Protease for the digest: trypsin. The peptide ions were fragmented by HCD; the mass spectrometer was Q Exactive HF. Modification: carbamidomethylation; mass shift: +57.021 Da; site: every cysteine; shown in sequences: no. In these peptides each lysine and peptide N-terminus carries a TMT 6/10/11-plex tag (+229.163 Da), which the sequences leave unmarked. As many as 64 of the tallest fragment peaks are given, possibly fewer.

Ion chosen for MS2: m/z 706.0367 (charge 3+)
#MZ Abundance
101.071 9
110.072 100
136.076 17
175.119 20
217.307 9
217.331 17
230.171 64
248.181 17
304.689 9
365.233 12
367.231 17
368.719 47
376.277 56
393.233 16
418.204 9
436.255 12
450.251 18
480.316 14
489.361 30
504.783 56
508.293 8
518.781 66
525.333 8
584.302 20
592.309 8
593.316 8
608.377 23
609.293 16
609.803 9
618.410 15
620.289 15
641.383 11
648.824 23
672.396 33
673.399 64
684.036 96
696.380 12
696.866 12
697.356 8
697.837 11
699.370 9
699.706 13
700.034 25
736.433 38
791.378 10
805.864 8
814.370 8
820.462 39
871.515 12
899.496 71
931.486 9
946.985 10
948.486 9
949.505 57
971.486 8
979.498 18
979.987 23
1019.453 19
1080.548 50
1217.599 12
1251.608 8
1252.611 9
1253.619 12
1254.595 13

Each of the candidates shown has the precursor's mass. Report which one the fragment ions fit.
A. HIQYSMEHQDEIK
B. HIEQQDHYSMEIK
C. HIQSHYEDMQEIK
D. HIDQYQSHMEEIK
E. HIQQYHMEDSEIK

E
The b and y ions that match come to 8 for A, 7 for B, 8 for C, 7 for D and 19 for E.

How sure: 99%
Ions assigned: 101.071 -> immonium Q, 110.072 -> immonium H, 136.076 -> immonium Y, 230.171 -> whole tag, 304.689 -> b3(2+), 367.231 -> b1, 368.719 -> b4(2+), 376.277 -> y1, 450.251 -> b5(2+), 480.316 -> b2, 489.361 -> y2, 518.781 -> b6(2+), 584.302 -> b7(2+), 608.377 -> b3, 618.410 -> y3, 648.824 -> b8(2+), 700.034 -> p-H2O(3+), 736.433 -> b4, 805.864 -> b11-NH3(2+), 814.370 -> b11(2+), 820.462 -> y5, 899.496 -> b5, 949.505 -> y6, 1080.548 -> y7, 1217.599 -> y8